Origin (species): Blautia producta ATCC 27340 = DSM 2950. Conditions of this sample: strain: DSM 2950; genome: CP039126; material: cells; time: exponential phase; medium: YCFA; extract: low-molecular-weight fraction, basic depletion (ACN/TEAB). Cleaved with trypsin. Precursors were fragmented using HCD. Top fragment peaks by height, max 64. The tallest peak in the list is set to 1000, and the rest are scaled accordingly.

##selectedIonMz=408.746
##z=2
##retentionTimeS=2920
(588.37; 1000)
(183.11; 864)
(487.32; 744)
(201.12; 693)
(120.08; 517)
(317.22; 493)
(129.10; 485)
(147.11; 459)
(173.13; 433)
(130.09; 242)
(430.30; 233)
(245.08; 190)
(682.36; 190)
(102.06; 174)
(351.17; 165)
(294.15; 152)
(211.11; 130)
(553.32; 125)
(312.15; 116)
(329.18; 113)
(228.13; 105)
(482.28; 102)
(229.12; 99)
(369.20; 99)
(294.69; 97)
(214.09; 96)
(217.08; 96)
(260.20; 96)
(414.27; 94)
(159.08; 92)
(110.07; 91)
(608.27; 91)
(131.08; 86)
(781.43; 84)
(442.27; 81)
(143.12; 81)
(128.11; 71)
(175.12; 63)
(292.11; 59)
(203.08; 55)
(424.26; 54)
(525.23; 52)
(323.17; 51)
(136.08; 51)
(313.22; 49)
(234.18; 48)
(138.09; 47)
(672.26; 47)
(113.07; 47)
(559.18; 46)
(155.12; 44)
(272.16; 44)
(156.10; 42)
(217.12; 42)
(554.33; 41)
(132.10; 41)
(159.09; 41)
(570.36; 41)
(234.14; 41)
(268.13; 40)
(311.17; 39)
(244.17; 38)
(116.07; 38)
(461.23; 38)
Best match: EVTGLGLK [firm, 99%]
Molecular formula: C36H65N9O12 | Matched intensity: 54% | Bond coverage: 6 of 7 | Protein: Large ribosomal subunit protein bL12 (rplL, A0ABX6JDT4) | Residues whose order the peaks leave open: E1-V2
Annotated peaks: y1 at 147.11, y2 at 260.20, y3 at 317.22, y4 at 430.30, y5 at 487.32, y5^2 at 244.17, y6 at 588.37, y6^2 at 294.69, b2 at 229.12, y1-H2O at 129.10, y1-NH3 at 130.09, y6-H2O at 570.36, b2-H2O at 211.11, b3-H2O at 312.15, a1 at 102.06, a2 at 201.12, internal-TG-CO at 131.08, internal-TG at 159.08, internal-GLG at 228.13, internal-TGL at 272.16, internal-TGLG at 329.18
Probable second peptide in the scan: SLDEVEAIGHR [z=3] - y1 at 175.12, y3 at 369.20, y4 at 482.28, y5 at 553.32, y6 at 682.36, y7 at 781.43